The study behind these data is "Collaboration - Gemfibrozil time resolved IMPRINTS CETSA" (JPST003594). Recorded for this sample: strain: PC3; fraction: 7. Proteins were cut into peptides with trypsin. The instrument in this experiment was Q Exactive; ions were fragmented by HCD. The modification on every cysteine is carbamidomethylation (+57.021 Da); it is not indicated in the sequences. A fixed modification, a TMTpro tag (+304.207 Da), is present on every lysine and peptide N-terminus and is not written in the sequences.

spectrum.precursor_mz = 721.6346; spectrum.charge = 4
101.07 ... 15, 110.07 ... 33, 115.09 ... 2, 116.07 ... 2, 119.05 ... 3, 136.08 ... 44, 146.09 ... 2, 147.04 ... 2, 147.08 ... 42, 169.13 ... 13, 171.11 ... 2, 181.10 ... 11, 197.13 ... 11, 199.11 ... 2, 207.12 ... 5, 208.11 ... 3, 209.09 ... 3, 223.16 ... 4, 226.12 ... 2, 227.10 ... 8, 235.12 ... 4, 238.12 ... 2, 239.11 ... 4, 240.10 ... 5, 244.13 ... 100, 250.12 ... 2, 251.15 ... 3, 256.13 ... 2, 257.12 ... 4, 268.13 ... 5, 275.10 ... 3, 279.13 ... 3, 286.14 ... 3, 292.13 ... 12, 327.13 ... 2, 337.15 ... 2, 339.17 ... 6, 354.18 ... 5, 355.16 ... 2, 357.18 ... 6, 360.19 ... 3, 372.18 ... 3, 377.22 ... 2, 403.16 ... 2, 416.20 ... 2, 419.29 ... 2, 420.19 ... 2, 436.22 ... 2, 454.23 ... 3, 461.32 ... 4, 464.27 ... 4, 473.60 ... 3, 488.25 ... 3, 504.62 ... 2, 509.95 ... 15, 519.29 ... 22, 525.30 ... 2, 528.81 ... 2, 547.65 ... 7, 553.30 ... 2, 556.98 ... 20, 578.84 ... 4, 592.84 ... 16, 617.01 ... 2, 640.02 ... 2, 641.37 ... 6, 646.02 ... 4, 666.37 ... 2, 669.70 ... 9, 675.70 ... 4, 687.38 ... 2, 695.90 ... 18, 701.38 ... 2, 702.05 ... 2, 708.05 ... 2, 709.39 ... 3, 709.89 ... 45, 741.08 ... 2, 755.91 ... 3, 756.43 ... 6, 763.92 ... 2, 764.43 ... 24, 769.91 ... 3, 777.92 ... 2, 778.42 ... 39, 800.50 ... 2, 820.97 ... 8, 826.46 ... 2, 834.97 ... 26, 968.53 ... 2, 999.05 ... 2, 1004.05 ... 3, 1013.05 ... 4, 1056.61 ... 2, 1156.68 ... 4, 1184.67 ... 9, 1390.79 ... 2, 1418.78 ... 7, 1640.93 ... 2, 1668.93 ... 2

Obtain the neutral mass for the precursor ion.
In daltons, 2882.509, from (m/z − 1.00728) × 4.

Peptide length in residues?
Number of residues: 22.

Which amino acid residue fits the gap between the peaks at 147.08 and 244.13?
Delta = 97.05; match: proline (P) (residue mass 97.05).

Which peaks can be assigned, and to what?
147.08: y1
244.13: y2
461.32: b1
800.50: b4
1056.61: b6
528.81: b6^2+
1184.67: b7
592.84: b7^2+
641.37: b8^2+
1418.78: b9
709.89: b9^2+
473.60: b9^3+
778.42: b10^2+
519.29: b10^3+
1668.93: b11
834.97: b11^2+
556.98: b11^3+
1013.05: b15^2+
675.70: b15^3+
708.05: b16^3+
741.08: b17^3+
226.12: y2-H2O
227.10: y2-NH3
354.18: y3-H2O
355.16: y3-NH3
701.38: b9-NH3^2+
769.91: b10-NH3^2+
826.46: b11-NH3^2+
968.53: b14-H2O^2+
1004.05: b15-H2O^2+
1156.68: a7
1390.79: a9
1640.93: a11
169.13: internal-PV-CO
171.11: internal-PT-CO
181.10: internal-PT-H2O
197.13: internal-PV
199.11: internal-PT
207.12: internal-PH-CO
223.16: internal-HI-CO
235.12: internal-PH
238.12: internal-SAP-H2O
251.15: internal-HI
256.13: internal-SAP
257.12: internal-QQ
268.13: internal-PTS-H2O
286.14: internal-PTS
292.13: internal-YQ
357.18: internal-PTSA
360.19: internal-PVY
372.18: internal-PHH
420.19: internal-YQQ
454.23: internal-PTSAP
488.25: internal-PVYQ
553.30: internal-PTSAPV
101.07: Imm-Q
110.07: Imm-H
136.08: Imm-Y

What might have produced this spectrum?
RPLEQQQPHHIPTSAPVYQQPQ
Confidence in the match: 0.99

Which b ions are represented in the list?
b1, b4, b6, b7, b8, b9, b10, b11, b15, b16 and b17.